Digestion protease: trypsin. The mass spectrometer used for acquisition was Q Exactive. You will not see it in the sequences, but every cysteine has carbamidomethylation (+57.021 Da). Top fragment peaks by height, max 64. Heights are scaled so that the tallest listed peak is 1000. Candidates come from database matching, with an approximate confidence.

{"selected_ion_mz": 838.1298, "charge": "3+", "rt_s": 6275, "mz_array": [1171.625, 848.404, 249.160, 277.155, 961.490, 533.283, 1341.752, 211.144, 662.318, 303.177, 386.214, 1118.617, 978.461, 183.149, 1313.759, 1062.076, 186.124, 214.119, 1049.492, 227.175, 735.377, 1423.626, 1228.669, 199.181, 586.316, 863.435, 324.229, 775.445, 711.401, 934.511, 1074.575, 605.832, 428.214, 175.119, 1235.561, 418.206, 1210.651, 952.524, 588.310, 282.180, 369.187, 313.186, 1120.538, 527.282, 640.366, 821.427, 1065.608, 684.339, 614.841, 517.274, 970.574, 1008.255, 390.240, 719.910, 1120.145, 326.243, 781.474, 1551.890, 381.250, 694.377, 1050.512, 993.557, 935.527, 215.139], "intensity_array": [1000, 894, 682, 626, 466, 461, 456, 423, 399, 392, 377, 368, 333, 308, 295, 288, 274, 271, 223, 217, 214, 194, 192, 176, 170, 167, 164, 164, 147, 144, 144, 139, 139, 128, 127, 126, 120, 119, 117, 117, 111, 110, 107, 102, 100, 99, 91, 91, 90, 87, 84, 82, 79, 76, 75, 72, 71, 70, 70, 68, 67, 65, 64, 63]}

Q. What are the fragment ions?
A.
175.12	y_1
386.21	y_4
533.28	y_5
848.40	y_7
961.49	y_8
1074.58	y_9
1171.63	y_10
586.32	y_10²⁺
1062.08	y_19²⁺
1118.62	y_20²⁺
277.16	b_2
390.24	b_3
775.45	b_6
1228.67	b_11
614.84	b_11²⁺
1341.75	b_12
719.91	b_13²⁺
1551.89	b_14
369.19	y_4-NH3
952.52	b_8-NH3
1210.65	b_11-H2O
605.83	b_11-H2O²⁺
249.16	a_2
1313.76	a_12
183.15	int(LP-CO)
199.18	int(LI-CO)
211.14	int(LP)
215.14	int(IT)
227.18	int(LI)
324.23	int(LPL)

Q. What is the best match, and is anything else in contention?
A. YLITQRPPTASLPLLWEFPGGR
Posterior probability: 99%
Alternatives: none close
Another precursor seems to contribute: NVVDVLAPALVGMDAADQFAVDQR/3 at m/z 838.75, with b_2 214.12, y_2 303.18, b_3 313.19, y_3 418.21, b_4 428.21, y_4 517.27, b_5 527.28, y_5 588.31, b_6 640.37, b_7 711.40, y_6 735.38, y_7 863.44, y_8 978.46, y_10 1120.54, y_11 1235.56, y_13 1423.63